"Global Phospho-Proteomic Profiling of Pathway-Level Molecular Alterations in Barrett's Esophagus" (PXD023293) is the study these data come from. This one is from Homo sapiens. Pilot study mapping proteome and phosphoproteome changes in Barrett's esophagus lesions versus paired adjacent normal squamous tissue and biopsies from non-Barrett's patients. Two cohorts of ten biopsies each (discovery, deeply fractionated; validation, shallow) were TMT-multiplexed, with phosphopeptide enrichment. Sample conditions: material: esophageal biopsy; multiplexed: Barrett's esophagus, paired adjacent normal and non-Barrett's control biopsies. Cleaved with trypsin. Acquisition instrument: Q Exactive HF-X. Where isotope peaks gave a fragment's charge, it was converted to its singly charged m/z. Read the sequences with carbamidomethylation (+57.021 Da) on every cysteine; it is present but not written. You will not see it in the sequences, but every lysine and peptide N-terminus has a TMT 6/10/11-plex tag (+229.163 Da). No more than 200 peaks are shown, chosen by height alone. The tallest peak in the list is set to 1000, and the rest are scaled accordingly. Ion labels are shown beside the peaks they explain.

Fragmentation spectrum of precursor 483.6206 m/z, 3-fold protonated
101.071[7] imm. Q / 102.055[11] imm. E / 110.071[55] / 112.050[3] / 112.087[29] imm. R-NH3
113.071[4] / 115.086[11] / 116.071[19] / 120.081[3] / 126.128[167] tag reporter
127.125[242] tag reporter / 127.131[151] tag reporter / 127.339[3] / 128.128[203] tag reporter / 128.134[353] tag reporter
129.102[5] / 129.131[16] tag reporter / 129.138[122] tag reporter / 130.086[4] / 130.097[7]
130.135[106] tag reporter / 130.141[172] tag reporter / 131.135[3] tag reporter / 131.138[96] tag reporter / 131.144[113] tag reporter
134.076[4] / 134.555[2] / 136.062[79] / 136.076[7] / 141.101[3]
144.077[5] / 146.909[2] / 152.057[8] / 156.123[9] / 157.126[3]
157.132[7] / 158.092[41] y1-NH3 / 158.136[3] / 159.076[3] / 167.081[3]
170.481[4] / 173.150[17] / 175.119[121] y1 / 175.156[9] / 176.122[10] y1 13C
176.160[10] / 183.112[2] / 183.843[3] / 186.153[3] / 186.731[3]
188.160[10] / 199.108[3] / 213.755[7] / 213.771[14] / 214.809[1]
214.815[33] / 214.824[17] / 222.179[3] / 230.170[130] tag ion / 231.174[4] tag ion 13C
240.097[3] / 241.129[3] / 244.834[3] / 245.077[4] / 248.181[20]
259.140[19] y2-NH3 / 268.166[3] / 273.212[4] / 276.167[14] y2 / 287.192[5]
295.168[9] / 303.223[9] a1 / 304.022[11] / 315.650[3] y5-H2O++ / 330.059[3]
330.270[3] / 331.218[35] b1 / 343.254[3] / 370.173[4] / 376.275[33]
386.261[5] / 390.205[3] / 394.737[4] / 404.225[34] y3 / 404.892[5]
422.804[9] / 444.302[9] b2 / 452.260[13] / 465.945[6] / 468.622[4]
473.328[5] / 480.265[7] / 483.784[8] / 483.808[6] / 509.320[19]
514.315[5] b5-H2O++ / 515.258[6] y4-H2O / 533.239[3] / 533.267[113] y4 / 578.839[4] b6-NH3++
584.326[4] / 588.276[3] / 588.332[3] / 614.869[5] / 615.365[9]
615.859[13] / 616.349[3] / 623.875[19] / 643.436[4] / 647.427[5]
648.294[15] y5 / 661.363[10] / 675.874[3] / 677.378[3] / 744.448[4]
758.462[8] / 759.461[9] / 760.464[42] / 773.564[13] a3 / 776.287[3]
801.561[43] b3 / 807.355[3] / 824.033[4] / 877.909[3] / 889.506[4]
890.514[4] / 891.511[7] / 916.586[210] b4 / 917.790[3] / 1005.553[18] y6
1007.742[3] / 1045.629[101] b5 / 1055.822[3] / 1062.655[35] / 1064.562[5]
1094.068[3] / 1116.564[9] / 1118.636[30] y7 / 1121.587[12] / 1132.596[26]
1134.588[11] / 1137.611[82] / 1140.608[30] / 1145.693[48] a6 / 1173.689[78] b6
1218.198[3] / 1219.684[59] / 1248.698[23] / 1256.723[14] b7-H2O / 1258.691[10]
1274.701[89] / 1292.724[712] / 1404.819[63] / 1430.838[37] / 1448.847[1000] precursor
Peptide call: TLKDEQTR (very high)
Modified residues: only the fixed ones
Monoisotopic mass: 1447.8400 Da
Intensity explained: 66%
Bonds covered: 7 of 7
Protein: Serine/threonine-protein kinase TAO3 (TAOK3, Q9H2K8)
Protein positions: 756-763
Residues whose order the peaks leave open: none